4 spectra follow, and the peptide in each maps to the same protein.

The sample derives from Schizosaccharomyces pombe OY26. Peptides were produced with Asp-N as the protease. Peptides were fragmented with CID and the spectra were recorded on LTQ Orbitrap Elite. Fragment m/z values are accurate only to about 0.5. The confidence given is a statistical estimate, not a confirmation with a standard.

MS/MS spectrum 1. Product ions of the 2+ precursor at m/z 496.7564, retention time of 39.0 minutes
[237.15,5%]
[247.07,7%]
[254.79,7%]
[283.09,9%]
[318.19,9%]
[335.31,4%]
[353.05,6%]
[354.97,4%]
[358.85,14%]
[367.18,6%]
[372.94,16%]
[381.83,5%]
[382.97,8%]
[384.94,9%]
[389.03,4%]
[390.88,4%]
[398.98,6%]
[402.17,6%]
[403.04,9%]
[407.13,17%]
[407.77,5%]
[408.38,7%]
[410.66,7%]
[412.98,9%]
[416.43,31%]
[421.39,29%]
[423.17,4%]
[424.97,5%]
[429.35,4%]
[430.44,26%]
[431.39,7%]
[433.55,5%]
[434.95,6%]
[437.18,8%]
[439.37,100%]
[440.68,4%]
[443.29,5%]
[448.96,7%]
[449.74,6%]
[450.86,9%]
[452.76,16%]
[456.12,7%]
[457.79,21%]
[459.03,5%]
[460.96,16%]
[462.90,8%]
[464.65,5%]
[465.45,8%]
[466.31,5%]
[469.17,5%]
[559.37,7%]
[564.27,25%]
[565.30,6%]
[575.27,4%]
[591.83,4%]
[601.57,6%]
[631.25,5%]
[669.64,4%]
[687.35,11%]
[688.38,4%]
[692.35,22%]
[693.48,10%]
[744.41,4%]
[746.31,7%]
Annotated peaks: 247.07 is y2 +LD; 564.27 is y5 +PGY; 692.35 is y6 +K; 439.37 is y8^2 +GK; 429.35 is b4; 746.31 is b7 +PGY; 283.09 is b3-H2O; 430.44 is b8^2 or y8-H2O^2; 693.48 is y6 M+1
Best match: DGKKPGYLD (0.99)

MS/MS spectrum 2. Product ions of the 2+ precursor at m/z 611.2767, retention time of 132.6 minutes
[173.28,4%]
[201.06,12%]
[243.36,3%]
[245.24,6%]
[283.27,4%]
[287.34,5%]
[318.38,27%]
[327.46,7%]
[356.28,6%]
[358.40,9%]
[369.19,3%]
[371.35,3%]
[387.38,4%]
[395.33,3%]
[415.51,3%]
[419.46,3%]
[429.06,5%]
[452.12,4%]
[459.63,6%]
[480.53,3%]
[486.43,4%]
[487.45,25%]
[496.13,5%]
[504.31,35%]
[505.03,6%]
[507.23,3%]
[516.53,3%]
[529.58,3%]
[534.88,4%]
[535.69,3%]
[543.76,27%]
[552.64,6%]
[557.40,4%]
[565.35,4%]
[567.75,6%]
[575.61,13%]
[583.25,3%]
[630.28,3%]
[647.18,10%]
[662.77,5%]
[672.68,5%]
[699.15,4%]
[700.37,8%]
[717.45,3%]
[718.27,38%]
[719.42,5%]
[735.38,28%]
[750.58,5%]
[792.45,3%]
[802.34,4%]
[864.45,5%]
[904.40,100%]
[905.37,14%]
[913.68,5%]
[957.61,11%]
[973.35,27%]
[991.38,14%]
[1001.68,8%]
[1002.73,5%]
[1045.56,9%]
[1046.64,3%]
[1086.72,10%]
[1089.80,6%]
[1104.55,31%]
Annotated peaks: 318.38 is y3 +SLV; 504.31 is y4 +W; 735.38 is y6 +C[+57.0215]A; 864.45 is y7 +E; 245.24 is b2 +DE; 358.40 is b3 +L; 647.18 is b5 +EC[+57.0215]; 718.27 is b6 +A; 904.40 is b7 +W; 991.38 is b8 +S; 1104.55 is b9 +L; 557.40 is y5-H2O; 717.45 is y6-H2O; 700.37 is b6-H2O; 973.35 is b8-H2O; 719.42 is b6 M+1; 905.37 is b7 M+1
Best match: DELEC[+57.0215]AWSLV (0.99)

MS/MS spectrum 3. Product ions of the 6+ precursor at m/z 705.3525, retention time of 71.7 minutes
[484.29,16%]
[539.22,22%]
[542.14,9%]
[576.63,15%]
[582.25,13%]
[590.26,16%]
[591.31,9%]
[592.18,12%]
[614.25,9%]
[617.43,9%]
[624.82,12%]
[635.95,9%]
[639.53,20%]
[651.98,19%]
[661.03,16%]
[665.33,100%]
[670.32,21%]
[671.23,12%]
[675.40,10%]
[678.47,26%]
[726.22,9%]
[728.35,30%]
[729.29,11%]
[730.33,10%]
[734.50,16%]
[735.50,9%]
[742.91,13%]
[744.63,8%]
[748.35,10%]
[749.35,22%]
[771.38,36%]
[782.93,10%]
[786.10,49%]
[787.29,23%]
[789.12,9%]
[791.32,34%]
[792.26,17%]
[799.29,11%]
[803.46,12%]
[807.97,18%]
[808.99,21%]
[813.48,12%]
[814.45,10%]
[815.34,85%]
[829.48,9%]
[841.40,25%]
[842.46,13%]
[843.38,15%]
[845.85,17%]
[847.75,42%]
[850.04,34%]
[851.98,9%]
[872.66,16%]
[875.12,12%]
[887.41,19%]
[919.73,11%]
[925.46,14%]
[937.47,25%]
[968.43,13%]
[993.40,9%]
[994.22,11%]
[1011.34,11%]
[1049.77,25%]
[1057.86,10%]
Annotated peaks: 614.25 is b5; 728.35 is b6 +N; 841.40 is b7 +I; 786.10 is b13^2 or b20^3; 791.32 is y18^3 or y6-NH3; 729.29 is b6 M+1; 842.46 is b7 M+1
Best match: DRITQNIKIDEEDSQAKEKLEEFKKRC[+57.0215]SYYRGSY (0.99)

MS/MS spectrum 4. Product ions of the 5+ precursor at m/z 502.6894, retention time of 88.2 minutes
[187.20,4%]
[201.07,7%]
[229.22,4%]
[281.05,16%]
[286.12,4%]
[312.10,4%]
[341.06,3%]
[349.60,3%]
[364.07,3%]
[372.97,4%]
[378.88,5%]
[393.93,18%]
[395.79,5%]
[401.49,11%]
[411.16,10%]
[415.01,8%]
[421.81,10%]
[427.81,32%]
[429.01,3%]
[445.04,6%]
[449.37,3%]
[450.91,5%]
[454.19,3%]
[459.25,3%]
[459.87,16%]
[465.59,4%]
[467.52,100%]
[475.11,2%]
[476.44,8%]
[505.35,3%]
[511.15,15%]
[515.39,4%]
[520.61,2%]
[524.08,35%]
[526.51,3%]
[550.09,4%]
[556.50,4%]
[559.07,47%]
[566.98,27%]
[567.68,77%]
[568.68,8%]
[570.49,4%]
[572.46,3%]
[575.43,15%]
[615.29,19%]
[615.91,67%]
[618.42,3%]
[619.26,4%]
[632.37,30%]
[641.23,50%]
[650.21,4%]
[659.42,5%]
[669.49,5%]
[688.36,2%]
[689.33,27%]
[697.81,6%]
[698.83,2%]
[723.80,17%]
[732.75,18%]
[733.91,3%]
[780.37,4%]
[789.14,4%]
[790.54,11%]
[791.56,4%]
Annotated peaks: 393.93 is y7^2; 467.52 is y8^2 +F; 567.68 is y10^2 +SL; 641.23 is y11^2 +F; 427.81 is y11^3; 229.22 is b2 +DL; 572.46 is b5 +SKK; 401.49 is b7^2 +KT; 559.07 is b10^2 +FPA; 615.29 is b11^2 +L; 575.43 is b15^3; 732.75 is b13^2 or y13^2
Best match: DLSKKKTFPALFSLFSEGRLPK (0.99)

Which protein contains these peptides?
Glucose-6-phosphate 1-dehydrogenase (zwf1, O00091).

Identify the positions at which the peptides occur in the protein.
DLSKKKTFPALFSLFSEGRLPK (22-43), DRITQNIKIDEEDSQAKEKLEEFKKRCSYYRGSY (62-95), DGKKPGYLD (297-305), DELECAWSLV (436-445).

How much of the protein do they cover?
They cover 15% of the protein, 75 of its 500 residues.